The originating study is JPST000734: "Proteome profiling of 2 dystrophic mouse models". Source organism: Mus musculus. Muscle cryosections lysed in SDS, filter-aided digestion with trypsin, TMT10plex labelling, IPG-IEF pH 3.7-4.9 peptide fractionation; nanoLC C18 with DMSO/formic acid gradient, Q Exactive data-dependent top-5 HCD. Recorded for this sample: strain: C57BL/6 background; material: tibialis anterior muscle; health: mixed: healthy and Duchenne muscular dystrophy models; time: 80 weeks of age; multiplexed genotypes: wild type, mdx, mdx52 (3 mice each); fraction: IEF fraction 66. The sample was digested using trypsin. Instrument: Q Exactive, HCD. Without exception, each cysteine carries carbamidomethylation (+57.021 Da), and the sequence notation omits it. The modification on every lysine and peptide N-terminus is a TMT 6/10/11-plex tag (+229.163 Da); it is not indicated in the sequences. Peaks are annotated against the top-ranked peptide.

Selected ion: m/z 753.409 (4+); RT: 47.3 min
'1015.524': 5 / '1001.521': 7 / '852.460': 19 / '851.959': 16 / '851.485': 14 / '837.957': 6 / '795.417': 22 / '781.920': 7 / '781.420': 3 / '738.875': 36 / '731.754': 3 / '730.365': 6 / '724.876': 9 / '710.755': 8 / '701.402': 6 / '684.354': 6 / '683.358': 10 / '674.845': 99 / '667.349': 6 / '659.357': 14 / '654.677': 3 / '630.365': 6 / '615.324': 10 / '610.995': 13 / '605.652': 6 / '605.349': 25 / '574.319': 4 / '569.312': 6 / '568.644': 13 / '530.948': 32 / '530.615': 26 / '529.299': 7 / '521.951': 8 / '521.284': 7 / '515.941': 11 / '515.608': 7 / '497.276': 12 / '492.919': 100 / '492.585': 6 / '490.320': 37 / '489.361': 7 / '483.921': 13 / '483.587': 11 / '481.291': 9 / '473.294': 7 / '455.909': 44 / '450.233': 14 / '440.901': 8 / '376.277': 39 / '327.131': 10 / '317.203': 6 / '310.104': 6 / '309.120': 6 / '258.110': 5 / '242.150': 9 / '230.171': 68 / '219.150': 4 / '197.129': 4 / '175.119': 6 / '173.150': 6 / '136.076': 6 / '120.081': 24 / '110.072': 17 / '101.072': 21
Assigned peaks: 376.277: y1 +K, 490.320: y2 +N, 605.349: y3 +D, 851.485: y5 +VF, 317.203: b1 +S, 659.357: b4 +NID, 529.299: b7^2 +RLE, 674.845: b10^2 +GD[Dehydrated]H, 450.233: b10^3, 738.875: b11^2 +Q, 492.919: b11^3, 795.417: b12^2 +L, 530.615: b12^3, 851.959: b13^2 +L, 610.995: b14^3 +Q, 473.294: y2-NH3, 730.365: b11-NH3^2, 242.150: internal QL, 258.110: internal QE, 101.072: imm. Q, 110.072: imm. H, 120.081: imm. F, 230.171: whole tag, 530.948: b12^3 isotope, 852.460: b13^2 isotope
Possible identities:
1. SNIDRLEGD[Dehydrated]HQLLQESLVFDNK (75%)
2. another sequence or form (25%)
Observed mass: 3009.607 Da